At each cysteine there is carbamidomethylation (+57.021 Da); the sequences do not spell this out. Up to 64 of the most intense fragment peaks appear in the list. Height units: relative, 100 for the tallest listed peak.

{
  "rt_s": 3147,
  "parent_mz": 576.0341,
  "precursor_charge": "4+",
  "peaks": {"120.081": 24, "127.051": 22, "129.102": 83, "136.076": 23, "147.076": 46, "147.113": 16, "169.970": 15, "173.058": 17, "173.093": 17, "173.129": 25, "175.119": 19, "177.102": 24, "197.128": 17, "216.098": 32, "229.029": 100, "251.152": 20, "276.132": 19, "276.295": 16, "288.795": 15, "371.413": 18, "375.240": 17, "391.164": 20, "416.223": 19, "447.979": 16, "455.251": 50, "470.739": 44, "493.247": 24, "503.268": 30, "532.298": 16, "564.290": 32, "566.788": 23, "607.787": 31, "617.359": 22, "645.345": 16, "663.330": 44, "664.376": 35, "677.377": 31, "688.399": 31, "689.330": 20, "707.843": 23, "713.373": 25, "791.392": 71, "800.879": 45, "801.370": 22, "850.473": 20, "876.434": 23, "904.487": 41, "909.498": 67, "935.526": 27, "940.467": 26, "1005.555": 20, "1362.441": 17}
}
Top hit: GDSLSLKGETVNDCHAEIISR
How sure: fairly high
Alternative assignments: nothing close
PTMs: only the fixed ones
Error: +0.3 ppm
Explained intensity: 15%
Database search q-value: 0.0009
Organism: Homo sapiens
Neutral mass: 2300.107 Da
Residues whose order the peaks leave open: G1-D2, S3-K7, G8-E9, T10-V11, N12-D13, C14-H15, E17-I18, I19-S20
Ion assignments: 800.88 (y14^2); 607.79 (y10^2); 688.40 (y6); 493.25 (y8^2); 707.84 (y12^2); 617.36 (y5); 175.12 (y1); 173.06 (b2); 375.24 (y3)

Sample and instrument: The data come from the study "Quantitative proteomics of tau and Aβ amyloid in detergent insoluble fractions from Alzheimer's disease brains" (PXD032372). Taxon: Homo sapiens. Sample conditions: material: frontal cortex; clinical group: Alzheimer's disease. Digested with trypsin. Mass spectrometer Orbitrap Eclipse, fragmentation HCD.